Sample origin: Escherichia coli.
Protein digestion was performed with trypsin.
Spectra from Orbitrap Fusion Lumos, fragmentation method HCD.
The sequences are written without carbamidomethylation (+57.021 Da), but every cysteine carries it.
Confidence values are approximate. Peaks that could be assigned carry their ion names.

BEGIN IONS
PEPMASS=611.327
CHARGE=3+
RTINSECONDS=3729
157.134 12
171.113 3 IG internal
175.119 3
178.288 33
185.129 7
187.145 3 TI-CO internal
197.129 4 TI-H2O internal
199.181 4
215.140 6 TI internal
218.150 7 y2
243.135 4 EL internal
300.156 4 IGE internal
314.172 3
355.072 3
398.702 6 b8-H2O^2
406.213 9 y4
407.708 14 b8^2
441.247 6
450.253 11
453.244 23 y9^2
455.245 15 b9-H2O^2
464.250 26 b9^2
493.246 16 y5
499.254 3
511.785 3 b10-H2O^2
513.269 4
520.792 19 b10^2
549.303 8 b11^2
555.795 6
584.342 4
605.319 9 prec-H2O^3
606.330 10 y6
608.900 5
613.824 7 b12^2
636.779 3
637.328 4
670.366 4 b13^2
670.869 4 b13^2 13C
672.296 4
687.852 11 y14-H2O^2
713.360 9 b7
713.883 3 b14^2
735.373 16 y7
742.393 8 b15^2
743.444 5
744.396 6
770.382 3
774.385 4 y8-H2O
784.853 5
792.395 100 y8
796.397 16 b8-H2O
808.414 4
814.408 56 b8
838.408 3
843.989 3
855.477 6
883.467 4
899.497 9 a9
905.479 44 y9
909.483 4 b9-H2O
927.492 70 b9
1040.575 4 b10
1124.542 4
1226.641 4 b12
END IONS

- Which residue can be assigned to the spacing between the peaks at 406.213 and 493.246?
  Observed difference: 87.033. Matching residue: serine (S). Residue mass: 87.032.

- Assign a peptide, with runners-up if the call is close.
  {"VSRPSADTIIGELSGMAK": "99%"}

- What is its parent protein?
  HTH-type transcriptional repressor NanR (nanR, Q8X4W4), residues 95 to 112.

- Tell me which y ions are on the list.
  y2, y4, y5, y6, y7, y8 and y9.

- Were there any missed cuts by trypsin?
  No.

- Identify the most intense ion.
  m/z: 792.395 | Ion: y8 | Description: the last 8 residues (GELSGMAK), charge 1+